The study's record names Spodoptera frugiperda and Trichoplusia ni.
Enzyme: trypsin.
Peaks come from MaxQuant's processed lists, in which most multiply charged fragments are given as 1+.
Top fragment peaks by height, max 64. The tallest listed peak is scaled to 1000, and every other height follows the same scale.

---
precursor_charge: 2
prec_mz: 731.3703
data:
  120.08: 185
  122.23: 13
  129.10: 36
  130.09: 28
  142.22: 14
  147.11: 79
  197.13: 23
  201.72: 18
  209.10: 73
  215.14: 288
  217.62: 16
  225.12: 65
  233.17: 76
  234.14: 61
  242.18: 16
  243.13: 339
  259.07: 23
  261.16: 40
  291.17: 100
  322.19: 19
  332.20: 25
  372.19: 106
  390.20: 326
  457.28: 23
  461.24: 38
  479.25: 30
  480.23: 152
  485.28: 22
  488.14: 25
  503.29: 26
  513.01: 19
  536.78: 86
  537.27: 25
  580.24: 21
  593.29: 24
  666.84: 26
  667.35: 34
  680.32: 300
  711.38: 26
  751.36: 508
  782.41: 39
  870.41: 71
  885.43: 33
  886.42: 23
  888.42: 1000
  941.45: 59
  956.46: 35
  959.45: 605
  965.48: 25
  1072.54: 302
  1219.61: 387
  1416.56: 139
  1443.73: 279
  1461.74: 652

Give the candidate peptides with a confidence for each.
ELFLAHASNSTGSK (99%)

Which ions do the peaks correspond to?
147.11 y1
234.14 y2
291.17 y3
479.25 y5
593.29 y6
680.32 y7
751.36 y8
888.42 y9
959.45 y10
480.23 y10^2+
1072.54 y11
536.78 y11^2+
1219.61 y12
666.84 y13^2+
243.13 b2
390.20 b3
503.29 b4
711.38 b6
782.41 b7
129.10 y1-H2O
130.09 y1-NH3
461.24 y5-H2O
870.41 y9-H2O
941.45 y10-H2O
225.12 b2-H2O
372.19 b3-H2O
485.28 b4-H2O
965.48 b9-H2O
215.14 a2
1461.74 precursor
209.10 int(AH)
233.17 int(LF-CO)
261.16 int(LF)
322.19 int(LAH)
332.20 int(FLA)
120.08 imm(F)
667.35 y13^2+ isotope